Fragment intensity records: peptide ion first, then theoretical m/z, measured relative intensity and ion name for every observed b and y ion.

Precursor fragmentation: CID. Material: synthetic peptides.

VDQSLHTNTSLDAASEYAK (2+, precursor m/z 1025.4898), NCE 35
343.161|57 <b(3)>
381.213|170 <y(3)>
430.193|57 <b(4)>
484.240|38 <y(9)++>
498.741|57 <b(9)++>
510.256|113 <y(4)>
543.277|94 <b(5)>
597.288|302 <y(5)>
598.799|57 <b(11)++>
635.302|57 <y(12)++>
656.312|57 <b(12)++>
668.325|208 <y(6)>
680.336|377 <b(6)>
685.825|19 <y(13)++>
691.831|57 <b(13)++>
727.350|76 <b(14)++>
739.362|849 <y(7)>
754.355|566 <y(14)++>
770.866|132 <b(15)++>
781.384|340 <b(7)>
810.897|94 <y(15)++>
835.387|57 <b(16)++>
854.389|755 <y(8)>
895.427|189 <b(8)>
916.919|76 <b(17)++>
918.442|717 <y(17)++>
952.437|170 <b(18)++>
967.473|245 <y(9)>
975.956|132 <y(18)++>
996.474|208 <b(9)>
1054.505|812 <y(10)>
1083.506|76 <b(10)>
1155.553|340 <y(11)>
1196.591|151 <b(11)>
1269.596|604 <y(12)>
1311.618|623 <b(12)>
1370.643|1000 <y(13)>
1382.655|189 <b(13)>
1453.692|283 <b(14)>
1507.702|717 <y(14)>
1540.724|57 <b(15)>
1620.786|76 <y(15)>
1669.766|132 <b(16)>
1707.818|38 <y(16)>
1832.830|94 <b(17)>
1903.867|57 <b(18)>

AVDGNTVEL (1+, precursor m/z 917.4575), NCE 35
457.204|172 <b(5)>
558.252|483 <b(6)>
632.325|69 <y(6)>
657.320|896 <b(7)>
747.352|276 <y(7)>
786.363|1000 <b(8)>

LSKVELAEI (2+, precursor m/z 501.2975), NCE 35
201.123|210 <b(2)>
261.145|160 <y(2)>
329.218|100 <b(3)>
332.182|140 <y(3)>
371.229|40 <b(7)++>
401.239|10 <y(7)++>
428.287|90 <b(4)>
435.750|500 <b(8)++>
445.266|210 <y(4)>
557.329|280 <b(5)>
574.308|50 <y(5)>
670.413|410 <b(6)>
673.377|70 <y(6)>
741.451|630 <b(7)>
801.472|210 <y(7)>
870.493|1000 <b(8)>
888.504|100 <y(8)>

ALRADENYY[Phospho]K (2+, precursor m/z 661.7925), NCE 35
341.230|170 <b(3)>
390.142|540 <y(2)>
398.649|10 <y(5)++>
412.267|80 <b(4)>
456.163|20 <y(6)++>
467.225|10 <b(8)++>
491.681|30 <y(7)++>
527.294|1000 <b(5)>
553.206|330 <y(3)>
569.732|260 <y(8)++>
588.740|70 <b(9)++>
626.274|140 <y(9)++>
656.336|90 <b(6)>
667.249|40 <y(4)>
770.379|230 <b(7)>
796.291|200 <y(5)>
911.318|100 <y(6)>
933.442|580 <b(8)>
982.355|180 <y(7)>
1138.456|10 <y(8)>
1176.472|330 <b(9)>

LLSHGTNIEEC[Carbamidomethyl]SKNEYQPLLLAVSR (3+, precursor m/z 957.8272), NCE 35
314.207|20 <b(3)>
361.219|40 <y(3)>
386.258|10 <y(7)++>
418.735|10 <b(8)++>
432.257|100 <y(4)>
434.784|20 <y(8)++>
451.266|30 <b(4)>
483.256|30 <b(9)++>
508.288|30 <b(5)>
545.341|190 <y(5)>
547.777|20 <b(10)++>
580.345|20 <y(10)++>
609.336|40 <b(6)>
627.793|50 <b(11)++>
644.867|40 <y(11)++>
658.425|100 <y(6)>
671.309|50 <b(12)++>
701.888|50 <y(12)++>
723.378|80 <b(7)>
735.356|70 <b(13)++>
765.936|50 <y(13)++>
771.509|60 <y(7)>
792.378|90 <b(14)++>
809.452|110 <y(14)++>
836.462|190 <b(8)>
856.899|260 <b(15)++>
868.561|1000 <y(8)>
889.467|200 <y(15)++>
938.431|260 <b(16)++>
965.505|90 <b(9)>
996.620|330 <y(9)>
1002.460|280 <b(17)++>
1018.510|140 <y(17)++>
1050.986|60 <b(18)++>
1075.052|80 <y(18)++>
1094.548|200 <b(10)>
1107.528|100 <b(19)++>
1132.073|70 <y(19)++>
1159.683|280 <y(10)>
1164.070|80 <b(20)++>
1182.597|70 <y(20)++>
1211.108|460 <y(21)++>
1220.612|60 <b(21)++>
1254.578|120 <b(11)>
1256.131|110 <b(22)++>
1279.637|80 <y(22)++>
1288.726|130 <y(11)>
1305.665|60 <b(23)++>
1323.153|270 <y(23)++>
1341.610|100 <b(12)>
1349.181|50 <b(24)++>
1379.695|20 <y(24)++>
1402.769|190 <y(12)>
1469.705|50 <b(13)>
1530.864|20 <y(13)>
1617.896|10 <y(14)>
1712.791|20 <b(15)>
1777.927|10 <y(15)>
1875.854|10 <b(16)>

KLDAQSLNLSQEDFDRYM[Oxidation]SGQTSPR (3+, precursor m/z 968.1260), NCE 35
357.213|111 <b(3)>
599.785|278 <y(10)++>
730.833|333 <y(12)++>
732.363|111 <y(7)>
756.425|222 <b(7)>
788.346|222 <y(13)++>
870.468|56 <b(8)>
916.897|111 <y(15)++>
930.958|56 <b(16)++>
983.552|111 <b(9)>
1016.955|278 <y(17)++>
1042.462|500 <y(9)>
1073.977|611 <y(18)++>
1130.519|389 <y(19)++>
1174.035|1000 <y(20)++>
1198.563|278 <y(10)>
1238.064|389 <y(21)++>
1273.582|833 <y(22)++>
1327.685|56 <b(12)>
1331.096|944 <y(23)++>
1387.638|500 <y(24)++>
1442.712|222 <b(13)>
1704.728|111 <y(14)>

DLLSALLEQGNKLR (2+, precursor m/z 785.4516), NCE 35
229.118|30 <b(2)>
288.203|120 <y(2)>
342.202|70 <b(3)>
429.234|50 <b(4)>
479.277|30 <y(8)++>
500.271|160 <b(5)>
530.341|230 <y(4)>
535.819|30 <y(9)++>
571.338|270 <y(10)++>
587.362|730 <y(5)>
613.356|390 <b(6)>
614.854|260 <y(11)++>
641.854|50 <b(12)++>
671.396|220 <y(12)++>
698.396|120 <b(13)++>
715.421|600 <y(6)>
726.440|310 <b(7)>
727.938|110 <y(13)++>
844.464|1000 <y(7)>
855.482|240 <b(8)>
957.548|790 <y(8)>
983.541|90 <b(9)>
1040.562|90 <b(10)>
1070.632|410 <y(9)>
1141.669|170 <y(10)>
1154.605|10 <b(11)>
1228.701|150 <y(11)>
1282.700|120 <b(12)>
1341.785|20 <y(12)>
1395.784|90 <b(13)>

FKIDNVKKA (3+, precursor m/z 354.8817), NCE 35
218.150|30 <y(2)>
223.160|10 <y(4)++>
276.171|90 <b(2)>
280.182|150 <y(5)++>
309.666|20 <b(5)++>
337.695|80 <y(6)++>
346.245|150 <y(3)>
389.255|10 <b(3)>
394.237|1000 <y(7)++>
445.313|20 <y(4)>
458.285|230 <y(8)++>
487.295|70 <b(8)++>
504.282|50 <b(4)>
559.356|30 <y(5)>
618.325|10 <b(5)>
674.383|30 <y(6)>

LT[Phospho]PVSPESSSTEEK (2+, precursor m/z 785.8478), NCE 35
276.155|20 <y(2)>
295.105|50 <b(2)>
491.227|70 <b(4)>
506.246|10 <y(4)>
540.738|30 <y(10)++>
578.259|30 <b(5)>
593.278|20 <y(5)>
638.799|1000 <y(12)++>
680.310|50 <y(6)>
729.306|30 <y(13)++>
767.342|70 <y(7)>
993.437|450 <y(9)>
1080.469|340 <y(10)>
1179.538|10 <y(11)>
1276.590|160 <y(12)>

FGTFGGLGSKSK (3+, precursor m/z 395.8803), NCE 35
205.097|184 <b(2)>
253.650|105 <y(5)++>
306.145|53 <b(3)>
310.192|26 <y(6)++>
338.703|26 <y(7)++>
367.214|316 <y(8)++>
440.748|631 <y(9)++>
449.272|53 <y(4)>
491.272|684 <y(10)++>
506.293|211 <y(5)>
520.264|1000 <b(11)++>
567.256|53 <b(6)>